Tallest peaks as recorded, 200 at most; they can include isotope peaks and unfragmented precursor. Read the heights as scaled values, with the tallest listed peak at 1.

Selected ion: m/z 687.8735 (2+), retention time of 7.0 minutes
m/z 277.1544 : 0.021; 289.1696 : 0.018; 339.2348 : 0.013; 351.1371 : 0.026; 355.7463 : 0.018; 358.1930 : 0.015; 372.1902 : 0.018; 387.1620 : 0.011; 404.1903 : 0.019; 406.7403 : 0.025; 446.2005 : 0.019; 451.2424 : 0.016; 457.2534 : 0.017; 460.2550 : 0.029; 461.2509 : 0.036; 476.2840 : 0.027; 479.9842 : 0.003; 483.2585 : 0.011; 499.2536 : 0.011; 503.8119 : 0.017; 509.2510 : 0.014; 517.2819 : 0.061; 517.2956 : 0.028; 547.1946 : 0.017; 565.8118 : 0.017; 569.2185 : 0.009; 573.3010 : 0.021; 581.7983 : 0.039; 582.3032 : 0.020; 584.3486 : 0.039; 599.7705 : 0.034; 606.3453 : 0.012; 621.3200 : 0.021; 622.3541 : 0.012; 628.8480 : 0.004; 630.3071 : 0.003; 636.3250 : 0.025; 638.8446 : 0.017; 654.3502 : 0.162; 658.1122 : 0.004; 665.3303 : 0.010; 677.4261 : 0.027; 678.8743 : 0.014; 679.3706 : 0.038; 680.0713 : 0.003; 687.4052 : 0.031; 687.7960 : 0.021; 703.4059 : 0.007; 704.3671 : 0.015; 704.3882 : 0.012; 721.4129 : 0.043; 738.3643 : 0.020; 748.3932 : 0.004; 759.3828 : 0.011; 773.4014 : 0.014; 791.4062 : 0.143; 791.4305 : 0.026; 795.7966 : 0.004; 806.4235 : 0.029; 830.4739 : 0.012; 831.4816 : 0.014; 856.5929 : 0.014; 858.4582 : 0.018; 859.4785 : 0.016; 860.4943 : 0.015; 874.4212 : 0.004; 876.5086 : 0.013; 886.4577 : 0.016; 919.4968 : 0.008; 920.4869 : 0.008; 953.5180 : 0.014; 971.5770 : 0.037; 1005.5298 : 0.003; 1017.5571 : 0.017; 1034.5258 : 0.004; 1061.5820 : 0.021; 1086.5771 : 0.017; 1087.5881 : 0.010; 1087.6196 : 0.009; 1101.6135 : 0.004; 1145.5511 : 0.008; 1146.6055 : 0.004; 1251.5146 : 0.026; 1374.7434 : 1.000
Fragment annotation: y2 +NR at 289.1696, y3 +D at 404.1903, y4 +I at 517.2819, y5 +H at 654.3502, y6 +H at 791.4062, y7 +K at 919.4968, y7 2+ at 460.2550, y8 +D at 1034.5258, y9 2+ +Q at 581.7983, b5 at 584.3486, b6 +H at 721.4129, b7 +H at 858.4582, b9 +ID at 1086.5771, y3-NH3 at 387.1620, y5-H2O at 636.3250, y6-H2O at 773.4014, y7-H2O 2+ at 451.2424, y8-NH3 2+ at 509.2510, y9-NH3 at 1145.5511, b6-H2O at 703.4059, b6-NH3 at 704.3882, a7 at 830.4739, p-H2O 2+ at 678.8743, p-NH3 2+ at 679.3706, p at 1374.7434, y9 2+ M+1 at 582.3032, b9 M+1 at 1087.5881
Best candidate: VLQDKHHIDNR - highly likely
Modified residues: none
Chemical formula: C58H95N21O18
Monoisotopic mass: 1373.7164 Da
Precursor error: +11.7 ppm
Order not fixed by the main ion series: V1-L2, N10-R11

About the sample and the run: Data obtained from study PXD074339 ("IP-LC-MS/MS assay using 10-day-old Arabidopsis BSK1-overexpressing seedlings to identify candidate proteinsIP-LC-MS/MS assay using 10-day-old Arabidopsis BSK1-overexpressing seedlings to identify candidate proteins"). Sample from Arabidopsis thaliana. Enzyme: trypsin. Mass spectrometer: timsTOF Pro. Fragmentation method: CID.